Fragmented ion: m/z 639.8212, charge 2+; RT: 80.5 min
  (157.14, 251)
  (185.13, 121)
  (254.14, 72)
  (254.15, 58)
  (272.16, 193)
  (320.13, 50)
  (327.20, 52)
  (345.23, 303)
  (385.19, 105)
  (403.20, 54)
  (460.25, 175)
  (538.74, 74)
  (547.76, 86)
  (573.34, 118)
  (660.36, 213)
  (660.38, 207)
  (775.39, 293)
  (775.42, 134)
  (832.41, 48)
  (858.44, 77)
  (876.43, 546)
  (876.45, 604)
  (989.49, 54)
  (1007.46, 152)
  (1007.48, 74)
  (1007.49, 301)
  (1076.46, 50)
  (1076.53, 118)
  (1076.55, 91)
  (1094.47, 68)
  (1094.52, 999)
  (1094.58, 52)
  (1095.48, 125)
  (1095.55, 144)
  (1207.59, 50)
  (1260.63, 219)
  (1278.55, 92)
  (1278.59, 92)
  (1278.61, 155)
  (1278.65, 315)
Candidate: ALSMTDSIDGLR, probability 99%
Modifications: none | Elemental formula: C52H91N15O20S | Calculated monoisotopic mass: 1277.6286 Da | Mass error: -0.6 ppm | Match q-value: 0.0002 | From protein: Dipeptidyl peptidase 2 (D915_006213, A0A4E0RRJ1) | Residues whose order the peaks leave open: G10-R12
Fragment ions: 157.14 -> a2 | 185.13 -> b2 | 254.15 -> b3-H2O | 272.16 -> b3 | 345.23 -> y3 | 385.19 -> b4-H2O | 403.20 -> b4 | 460.25 -> y4 | 547.76 -> y10++ | 573.34 -> y5 | 660.38 -> y6 | 775.39 -> y7 | 858.44 -> y8-H2O | 876.45 -> y8 | 989.49 -> y9-H2O | 1007.48 -> y9 | 1094.52 -> y10 | 1207.59 -> y11

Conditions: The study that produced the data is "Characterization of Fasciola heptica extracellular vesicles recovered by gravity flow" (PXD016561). Organism: Fasciola hepatica. Conditions of this sample: material: extracellular vesicles from excretory-secretory products; time: adult stage, 5 h culture; extract: gravity flow dialysis isolation. Protease for the digest: trypsin.